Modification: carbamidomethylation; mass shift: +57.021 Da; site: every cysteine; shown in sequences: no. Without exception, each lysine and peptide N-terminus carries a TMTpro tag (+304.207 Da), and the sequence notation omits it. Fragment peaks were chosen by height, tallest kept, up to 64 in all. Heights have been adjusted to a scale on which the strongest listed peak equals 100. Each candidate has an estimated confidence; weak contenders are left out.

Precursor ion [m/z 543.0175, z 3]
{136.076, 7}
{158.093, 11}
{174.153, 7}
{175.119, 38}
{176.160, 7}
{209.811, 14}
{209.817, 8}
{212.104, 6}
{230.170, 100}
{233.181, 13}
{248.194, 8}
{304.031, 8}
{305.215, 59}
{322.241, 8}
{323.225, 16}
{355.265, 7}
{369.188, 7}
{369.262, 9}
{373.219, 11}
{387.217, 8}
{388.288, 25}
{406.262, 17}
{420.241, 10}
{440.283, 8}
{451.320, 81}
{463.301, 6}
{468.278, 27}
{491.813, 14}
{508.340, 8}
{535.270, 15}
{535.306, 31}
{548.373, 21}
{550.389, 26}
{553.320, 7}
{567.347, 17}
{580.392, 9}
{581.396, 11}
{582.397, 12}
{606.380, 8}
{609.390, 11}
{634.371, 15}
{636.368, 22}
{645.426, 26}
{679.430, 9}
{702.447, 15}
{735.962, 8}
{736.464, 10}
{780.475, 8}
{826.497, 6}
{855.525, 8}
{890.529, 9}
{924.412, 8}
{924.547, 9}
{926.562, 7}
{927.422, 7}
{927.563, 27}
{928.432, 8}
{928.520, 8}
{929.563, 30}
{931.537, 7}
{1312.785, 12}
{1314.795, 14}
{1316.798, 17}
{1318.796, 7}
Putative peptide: KTSGPPK, 99%
Modifications: only the fixed ones
Theoretical neutral mass: 1626.0286 Da
Precursor mass error: +1.3 ppm
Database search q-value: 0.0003
Order not fixed by the main ion series: T2-S3
Assignments:
305.215: cleaved tag
369.262: b1++
451.320: y1
463.301: b3++
491.813: b4++
548.373: y2
645.426: y3
702.447: y4
890.529: y6

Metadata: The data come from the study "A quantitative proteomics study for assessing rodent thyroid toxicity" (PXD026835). The sample derives from Rattus norvegicus. Experimental condition: strain: Wistar (RjHan:WI), male; material: liver; fraction: 1. Enzyme: trypsin. Precursors were fragmented using HCD; instrument: Q Exactive HF.